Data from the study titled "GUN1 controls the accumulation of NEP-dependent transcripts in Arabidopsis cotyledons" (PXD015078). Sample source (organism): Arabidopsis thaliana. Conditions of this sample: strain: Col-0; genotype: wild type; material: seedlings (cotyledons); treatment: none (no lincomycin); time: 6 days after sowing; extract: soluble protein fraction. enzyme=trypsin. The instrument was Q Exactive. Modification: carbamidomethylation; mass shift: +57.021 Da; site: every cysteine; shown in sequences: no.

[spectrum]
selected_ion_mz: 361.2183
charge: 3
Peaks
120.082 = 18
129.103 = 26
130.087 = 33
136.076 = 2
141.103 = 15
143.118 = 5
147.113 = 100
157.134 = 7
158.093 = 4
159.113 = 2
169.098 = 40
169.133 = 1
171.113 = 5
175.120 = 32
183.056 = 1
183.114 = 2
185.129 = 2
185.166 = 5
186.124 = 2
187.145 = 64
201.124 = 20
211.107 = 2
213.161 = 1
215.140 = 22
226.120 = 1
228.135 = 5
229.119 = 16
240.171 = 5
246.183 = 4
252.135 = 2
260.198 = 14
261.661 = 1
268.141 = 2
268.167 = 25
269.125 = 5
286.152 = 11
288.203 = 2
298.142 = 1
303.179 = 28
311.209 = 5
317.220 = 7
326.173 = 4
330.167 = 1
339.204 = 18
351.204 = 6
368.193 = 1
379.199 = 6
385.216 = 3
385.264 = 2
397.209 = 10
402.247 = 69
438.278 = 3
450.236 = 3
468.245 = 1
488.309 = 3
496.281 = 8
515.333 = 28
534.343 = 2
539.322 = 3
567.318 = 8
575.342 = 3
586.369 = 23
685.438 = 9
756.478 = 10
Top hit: VEPAVAIVQR 0.99
Modified residues: none | Molecular formula: C48H84N14O14 | Explained intensity: 44% | Bonds covered: 8 of 9 | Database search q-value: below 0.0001 | Precursor neutral mass: 1080.633 Da | Order taken from the database: V1-E2
What each peak is:
y3 402.247
y1 175.120
y2 303.179
y4 515.333
int(PAV) 268.167
y5 586.369
a2 201.124
int(PAVA) 339.204
b2 229.119
y2-NH3 286.152
y7 756.478
b4 397.209
y6 685.438
b5 496.281
b6 567.318
b4-H2O 379.199
y1-NH3 158.093
b3 326.173
y3-NH3 385.216
a6 539.322
b2-H2O 211.107
int(EPA) 298.142